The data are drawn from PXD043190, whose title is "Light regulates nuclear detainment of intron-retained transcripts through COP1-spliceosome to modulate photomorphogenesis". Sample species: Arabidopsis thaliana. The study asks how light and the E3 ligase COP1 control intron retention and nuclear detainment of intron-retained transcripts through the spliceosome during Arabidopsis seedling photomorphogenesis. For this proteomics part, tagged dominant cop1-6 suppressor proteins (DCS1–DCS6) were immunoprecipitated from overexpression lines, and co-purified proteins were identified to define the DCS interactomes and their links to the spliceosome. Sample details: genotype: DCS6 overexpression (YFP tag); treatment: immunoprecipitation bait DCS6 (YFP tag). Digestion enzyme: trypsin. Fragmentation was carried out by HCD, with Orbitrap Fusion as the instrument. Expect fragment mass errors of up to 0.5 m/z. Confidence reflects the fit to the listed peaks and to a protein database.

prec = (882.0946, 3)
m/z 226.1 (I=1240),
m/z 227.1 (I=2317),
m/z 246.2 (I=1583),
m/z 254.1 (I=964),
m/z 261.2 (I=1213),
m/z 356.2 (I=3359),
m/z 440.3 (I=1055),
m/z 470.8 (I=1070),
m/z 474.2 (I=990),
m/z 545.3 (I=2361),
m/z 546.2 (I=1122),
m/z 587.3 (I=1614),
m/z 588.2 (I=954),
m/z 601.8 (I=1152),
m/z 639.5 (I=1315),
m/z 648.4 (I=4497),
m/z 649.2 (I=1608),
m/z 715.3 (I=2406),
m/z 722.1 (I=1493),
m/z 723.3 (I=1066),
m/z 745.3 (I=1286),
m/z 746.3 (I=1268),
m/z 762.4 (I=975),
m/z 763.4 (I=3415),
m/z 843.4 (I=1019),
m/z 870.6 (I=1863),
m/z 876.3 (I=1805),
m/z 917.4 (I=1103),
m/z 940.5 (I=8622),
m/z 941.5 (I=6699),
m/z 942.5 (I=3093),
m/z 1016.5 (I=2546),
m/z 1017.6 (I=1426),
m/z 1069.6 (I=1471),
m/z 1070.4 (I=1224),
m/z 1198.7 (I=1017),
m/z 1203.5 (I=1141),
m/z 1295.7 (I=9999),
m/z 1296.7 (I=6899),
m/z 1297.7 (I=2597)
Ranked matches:
- M[+15.9949]LEGSTQPGVWFPEEPQGIAVEAR | 0.99
Mods: oxidation on M1; Elemental formula: C117H178N30O38S; Calculated monoisotopic mass: 2643.2639 Da; Error: -0.7 ppm; Intensity explained: 66%; Bonds covered: 14 of 23; Observed mass: 2643.262 Da; Order taken from the database: M1-L2, E3-Q7, P8-G9, G18-I19, V21-E22, A23-R24
Peak annotations: 246.2: y2 | 474.2: y4 | 545.3: y5 | 715.3: y7 | 843.4: y8 | 940.5: y9 | 470.8: y9++ | 1069.6: y10 | 1198.7: y11 | 1295.7: y12 | 648.4: y12++ | 722.1: y13++ | 261.2: b2 | 763.4: b7 | 917.4: b9 | 1016.5: b10 | 601.8: b11++ | 639.5: y12-H2O++ | 745.3: b7-H2O | 876.3: parent-H2O+++ | 546.2: y5 isotope | 1017.6: b10 isotope | 1070.4: y10 isotope | 1296.7: y12 isotope